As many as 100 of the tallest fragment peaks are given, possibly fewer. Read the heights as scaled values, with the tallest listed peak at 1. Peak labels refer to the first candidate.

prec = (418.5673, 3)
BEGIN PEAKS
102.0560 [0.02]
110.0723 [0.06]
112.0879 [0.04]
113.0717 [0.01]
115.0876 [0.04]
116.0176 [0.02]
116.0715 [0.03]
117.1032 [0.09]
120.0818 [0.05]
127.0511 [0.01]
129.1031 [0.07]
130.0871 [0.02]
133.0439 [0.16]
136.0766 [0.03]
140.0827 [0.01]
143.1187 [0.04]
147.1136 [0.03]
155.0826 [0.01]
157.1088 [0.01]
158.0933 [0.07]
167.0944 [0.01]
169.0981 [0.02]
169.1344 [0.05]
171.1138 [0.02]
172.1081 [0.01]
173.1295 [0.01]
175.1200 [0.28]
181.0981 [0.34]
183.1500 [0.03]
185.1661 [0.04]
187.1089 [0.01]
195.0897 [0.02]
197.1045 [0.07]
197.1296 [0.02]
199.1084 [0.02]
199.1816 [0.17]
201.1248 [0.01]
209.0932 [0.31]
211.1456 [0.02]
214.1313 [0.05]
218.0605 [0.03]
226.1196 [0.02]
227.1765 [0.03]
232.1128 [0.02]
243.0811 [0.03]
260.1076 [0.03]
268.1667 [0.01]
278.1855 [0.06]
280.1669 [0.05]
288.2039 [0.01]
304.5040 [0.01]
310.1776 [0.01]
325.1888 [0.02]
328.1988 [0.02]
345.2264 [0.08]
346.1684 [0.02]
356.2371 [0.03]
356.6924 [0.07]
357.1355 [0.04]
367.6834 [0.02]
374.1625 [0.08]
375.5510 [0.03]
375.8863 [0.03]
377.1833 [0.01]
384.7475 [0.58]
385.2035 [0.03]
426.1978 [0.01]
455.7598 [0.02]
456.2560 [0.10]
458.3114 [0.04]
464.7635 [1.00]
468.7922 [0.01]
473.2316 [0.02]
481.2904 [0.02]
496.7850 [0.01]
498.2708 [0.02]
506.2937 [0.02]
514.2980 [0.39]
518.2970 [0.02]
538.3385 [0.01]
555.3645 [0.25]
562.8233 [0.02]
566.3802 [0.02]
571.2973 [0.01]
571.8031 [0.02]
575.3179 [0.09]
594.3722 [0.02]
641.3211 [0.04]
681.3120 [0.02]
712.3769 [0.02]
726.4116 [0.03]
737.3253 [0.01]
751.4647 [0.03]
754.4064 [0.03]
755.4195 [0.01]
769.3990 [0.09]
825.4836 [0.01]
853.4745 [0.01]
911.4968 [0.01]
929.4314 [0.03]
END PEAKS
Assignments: y1 +R 175.1200, y2 +I 288.2039, y3 +G 345.2264, y4 +L 458.3114, y5 +P 555.3645, y5++ 278.1855, y6++ +R 356.2371, y7++ +G 384.7475, y8++ +C(cam) 464.7635, y8+++ 310.1776, y9++ +V 514.2980, y10++ +P 562.8233, y10+++ 375.5510, y1-H2O 157.1088, y1-NH3 158.0933, y3-NH3 328.1988, y5-NH3 538.3385, y7-NH3 751.4647, y8-NH3 911.4968, b2-H2O 209.0932, b6-H2O 681.3120, a1 102.0560, a2 199.1084, internal LG-CO 143.1187, internal PV-CO 169.1344, internal LG 171.1138, internal PL-CO 183.1500, internal PV 197.1296, internal PL 211.1456, internal GR 214.1313, internal C(cam)G 218.0605, internal VC(cam)-CO 232.1128, internal VC(cam) 260.1076, internal PLG 268.1667, internal C(cam)GR 374.1625, internal VC(cam)GR 473.2316, R-NH3 immonium 112.0879, C(cam) immonium 133.0439, y10+++ iso1 375.8863
Possible sequences:
1. EPVC(cam)GRPLGIR [99%]
Modifications: carbamidomethylation on C4
Formula: C53H92N18O15S
Error: +7.2 ppm
Backbone bonds with an ion: 10 of 10
Observed mass: 1252.680 Da
Residues the ladder does not order: none

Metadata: Sample from Homo sapiens. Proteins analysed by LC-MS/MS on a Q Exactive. Sample conditions: method: Q Exactive, LC-MS/MS. Fragmented by HCD.